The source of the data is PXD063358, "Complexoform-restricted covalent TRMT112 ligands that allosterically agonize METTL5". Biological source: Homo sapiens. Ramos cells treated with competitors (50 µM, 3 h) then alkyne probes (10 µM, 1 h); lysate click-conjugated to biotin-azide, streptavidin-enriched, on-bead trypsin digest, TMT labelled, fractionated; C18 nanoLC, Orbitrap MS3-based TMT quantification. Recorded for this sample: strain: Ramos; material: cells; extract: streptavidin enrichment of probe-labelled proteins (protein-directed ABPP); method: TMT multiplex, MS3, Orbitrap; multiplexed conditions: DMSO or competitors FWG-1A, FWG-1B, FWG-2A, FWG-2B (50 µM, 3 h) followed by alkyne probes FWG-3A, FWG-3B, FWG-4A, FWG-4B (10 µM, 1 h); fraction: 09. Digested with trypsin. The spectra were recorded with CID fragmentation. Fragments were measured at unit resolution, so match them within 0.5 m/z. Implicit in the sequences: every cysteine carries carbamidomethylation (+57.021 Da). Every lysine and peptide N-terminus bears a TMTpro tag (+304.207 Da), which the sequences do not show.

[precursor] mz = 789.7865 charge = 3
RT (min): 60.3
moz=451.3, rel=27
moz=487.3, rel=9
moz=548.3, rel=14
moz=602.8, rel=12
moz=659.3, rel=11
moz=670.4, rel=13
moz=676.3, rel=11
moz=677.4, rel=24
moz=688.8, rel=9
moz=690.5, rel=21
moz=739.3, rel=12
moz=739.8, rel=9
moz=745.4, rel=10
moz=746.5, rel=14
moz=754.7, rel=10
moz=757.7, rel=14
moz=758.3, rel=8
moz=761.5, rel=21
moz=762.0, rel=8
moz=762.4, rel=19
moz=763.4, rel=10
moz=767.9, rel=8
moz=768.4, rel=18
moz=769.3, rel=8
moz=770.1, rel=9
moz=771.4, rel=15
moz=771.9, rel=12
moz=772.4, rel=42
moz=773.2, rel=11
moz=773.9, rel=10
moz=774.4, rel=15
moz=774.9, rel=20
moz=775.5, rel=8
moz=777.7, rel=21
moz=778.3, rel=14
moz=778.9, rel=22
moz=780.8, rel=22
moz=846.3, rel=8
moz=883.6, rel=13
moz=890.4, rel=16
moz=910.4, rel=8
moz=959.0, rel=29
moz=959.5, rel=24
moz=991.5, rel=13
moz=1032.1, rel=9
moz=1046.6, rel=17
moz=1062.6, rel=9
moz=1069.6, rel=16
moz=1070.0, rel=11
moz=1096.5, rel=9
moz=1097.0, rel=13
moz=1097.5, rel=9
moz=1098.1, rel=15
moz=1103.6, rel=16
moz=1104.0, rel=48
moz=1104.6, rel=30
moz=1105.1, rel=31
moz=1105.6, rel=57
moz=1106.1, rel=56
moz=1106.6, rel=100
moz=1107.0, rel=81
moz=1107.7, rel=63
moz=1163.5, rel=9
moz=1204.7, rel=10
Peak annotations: y1 +K (451.3), y2 +K (883.6), y3 +Y (1046.6), y5 +SA (1204.7), y8^2 +TAT (739.3), y11^2 +QDV (910.4), b2 +GW (548.3), b3 +Q (676.3), b5 +DV (890.4), b6 +T (991.5), b7 +A (1062.6), b8 +T (1163.5), b12^2 (959.0), b3-NH3 (659.3), b4-NH3 (774.4)
Best hit: GWQDVTATSAYKK
P(correct): 99%
Modifications: only the fixed ones; Molecular formula: C89[13C]21H174N20[15N]6O30; Calculated monoisotopic mass: 2366.3416 Da; Matched intensity: 17%; Backbone bonds with an ion: 9 of 12; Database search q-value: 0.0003; Protein match: Tumor protein D52 (TPD52, P55327); Protein positions: 126-138; Species: Homo sapiens; Measured neutral mass: 2366.338 Da